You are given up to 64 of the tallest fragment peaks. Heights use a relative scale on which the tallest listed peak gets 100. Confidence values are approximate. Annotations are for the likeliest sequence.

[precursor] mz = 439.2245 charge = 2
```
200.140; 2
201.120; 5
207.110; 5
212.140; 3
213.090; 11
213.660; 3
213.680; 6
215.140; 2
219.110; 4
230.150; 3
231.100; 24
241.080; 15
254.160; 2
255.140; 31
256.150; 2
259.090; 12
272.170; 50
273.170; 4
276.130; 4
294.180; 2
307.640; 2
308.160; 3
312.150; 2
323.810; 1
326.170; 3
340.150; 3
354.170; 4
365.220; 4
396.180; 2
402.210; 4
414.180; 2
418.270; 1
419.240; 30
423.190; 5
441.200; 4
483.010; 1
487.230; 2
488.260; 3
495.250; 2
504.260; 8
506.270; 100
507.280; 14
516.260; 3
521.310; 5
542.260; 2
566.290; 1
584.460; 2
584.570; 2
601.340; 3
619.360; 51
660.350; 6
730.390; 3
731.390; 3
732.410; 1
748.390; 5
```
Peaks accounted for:
m/z 231.100: a2
m/z 241.080: b2-H2O
m/z 254.160: y2-H2O
m/z 255.140: y2-NH3
m/z 259.090: b2
m/z 272.170: y2
m/z 354.170: b3-H2O
m/z 402.210: y3-NH3
m/z 419.240: y3
m/z 441.200: b4-H2O
m/z 488.260: y4-H2O
m/z 506.270: y4
m/z 601.340: y5-H2O
m/z 619.360: y5
m/z 730.390: y6-H2O
m/z 748.390: y6
Leading candidate: EELSFPR, 99%
Formula: C39H60N10O13
Calculated mass: 876.4341 Da
Bonds covered: 5 of 6
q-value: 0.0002
Protein match: Pyruvate carboxylase, mitochondrial (Pc, P52873)
Position in protein: 936-942
Neutral mass: 876.434 Da
Specificity: one end was not made by the enzyme
Order not shown by the fragments: P6-R7

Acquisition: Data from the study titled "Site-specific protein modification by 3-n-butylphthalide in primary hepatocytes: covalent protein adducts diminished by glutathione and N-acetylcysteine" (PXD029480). Biological source: Rattus norvegicus. Peptides were produced with trypsin as the protease. Spectra were acquired on Q Exactive HF-X.